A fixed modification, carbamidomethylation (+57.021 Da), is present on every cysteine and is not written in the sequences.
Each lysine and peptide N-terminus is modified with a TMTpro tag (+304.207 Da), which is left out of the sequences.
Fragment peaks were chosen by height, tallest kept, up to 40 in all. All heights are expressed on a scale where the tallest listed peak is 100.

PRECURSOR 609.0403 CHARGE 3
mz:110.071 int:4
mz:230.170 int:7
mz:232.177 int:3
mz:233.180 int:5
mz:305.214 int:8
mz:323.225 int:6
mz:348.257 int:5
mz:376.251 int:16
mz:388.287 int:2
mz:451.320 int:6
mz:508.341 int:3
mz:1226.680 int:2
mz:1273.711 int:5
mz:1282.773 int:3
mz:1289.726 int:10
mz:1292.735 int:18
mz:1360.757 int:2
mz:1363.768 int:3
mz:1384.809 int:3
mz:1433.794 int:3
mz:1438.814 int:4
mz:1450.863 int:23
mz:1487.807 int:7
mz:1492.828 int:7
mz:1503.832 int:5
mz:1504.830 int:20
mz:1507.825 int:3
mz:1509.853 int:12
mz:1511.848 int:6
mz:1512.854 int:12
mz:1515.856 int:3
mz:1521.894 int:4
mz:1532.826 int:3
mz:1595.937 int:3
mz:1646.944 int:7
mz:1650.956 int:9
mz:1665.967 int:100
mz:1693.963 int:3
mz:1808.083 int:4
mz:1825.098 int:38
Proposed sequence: KLNHTDGK (probable, 90%)
Modifications: only the fixed ones
Formula: C62[13C]21H140N16[15N]6O22
Theoretical neutral mass: 1824.1039 Da
Precursor error: -2.7 ppm
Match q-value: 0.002
Source protein: Calmodulin-regulated spectrin-associated protein 2 (Camsap2, D4AEC2)
Position in protein: 690-697
Taxon: Rattus norvegicus
Observed mass: 1824.099 Da
Order not fixed by the main ion series: K1-D6
Fragment matches:
m/z 110.071: immonium H
m/z 305.214: intact tag
m/z 451.320: y(1)
m/z 508.341: y(2)

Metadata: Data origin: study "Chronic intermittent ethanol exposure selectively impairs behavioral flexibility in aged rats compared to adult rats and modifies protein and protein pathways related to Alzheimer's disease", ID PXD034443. The biological material was derived from Rattus norvegicus. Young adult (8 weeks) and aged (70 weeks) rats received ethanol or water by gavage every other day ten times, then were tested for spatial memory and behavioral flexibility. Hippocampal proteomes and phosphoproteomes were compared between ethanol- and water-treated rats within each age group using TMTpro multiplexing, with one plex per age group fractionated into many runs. Conditions of this sample: material: hippocampus; time: aged (70 weeks old at start); tmt mix: ethanol gavage and water gavage rats; fraction: 14. The digestion used trypsin. Run on Q Exactive HF.